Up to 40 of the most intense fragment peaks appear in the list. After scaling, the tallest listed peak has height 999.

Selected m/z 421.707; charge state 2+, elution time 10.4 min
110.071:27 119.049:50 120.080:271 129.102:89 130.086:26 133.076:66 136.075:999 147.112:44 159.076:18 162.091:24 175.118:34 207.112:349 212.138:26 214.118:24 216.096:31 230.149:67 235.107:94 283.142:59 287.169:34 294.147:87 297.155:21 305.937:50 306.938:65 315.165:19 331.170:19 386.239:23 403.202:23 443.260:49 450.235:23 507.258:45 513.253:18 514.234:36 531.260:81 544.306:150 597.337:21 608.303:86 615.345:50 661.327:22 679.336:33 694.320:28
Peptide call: YATGGVM(+15.99)K (near certain)
Elemental formula: C36H59N9O12S
Calculated mass: 841.4004 Da
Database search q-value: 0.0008
Protein: Rab family GTPase (DASC09_058000, A0AAV5QVB4)
Residues: 109-116
Observed mass: 841.399 Da
Residues the ladder does not order: G5-V6
Peak labels:
110.071 27 unknown
119.049 50 unknown
120.080 271 unknown
129.102 89 y1-H2O
130.086 26 y1-NH3
133.076 66 unknown
136.075 999 Y immonium
147.112 44 y1
159.076 18 TG internal
162.091 24 unknown
175.118 34 unknown
207.112 349 a2
212.138 26 unknown
214.118 24 GGV internal
216.096 31 TGG internal
230.149 67 y2-CH4SO
235.107 94 b2
283.142 59 unknown
287.169 34 unknown
294.147 87 y2
297.155 21 unknown
305.937 50 unknown
306.938 65 unknown
315.165 19 TGGV internal
331.170 19 y7-H2O++
386.239 23 y4-CH4SO
403.202 23 unknown
443.260 49 y5-CH4SO
450.235 23 y4
507.258 45 y5
513.253 18 unknown
514.234 36 unknown
531.260 81 unknown
544.306 150 y6-CH4SO
597.337 21 unknown
608.303 86 y6
615.345 50 y7-CH4SO
661.327 22 y7-H2O
679.336 33 y7
694.320 28 unknown

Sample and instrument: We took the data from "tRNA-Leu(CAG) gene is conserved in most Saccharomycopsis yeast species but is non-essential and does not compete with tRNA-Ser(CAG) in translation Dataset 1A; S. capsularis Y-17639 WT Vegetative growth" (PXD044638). Sample: Saccharomycopsis capsularis. The sample: strain: NRRL Y-17639; genotype: wild type; material: cells; medium: YPD agar; time: vegetative growth, 3 days. Proteolysis was carried out with trypsin. Spectra were acquired by HCD fragmentation; the instrument was Q Exactive.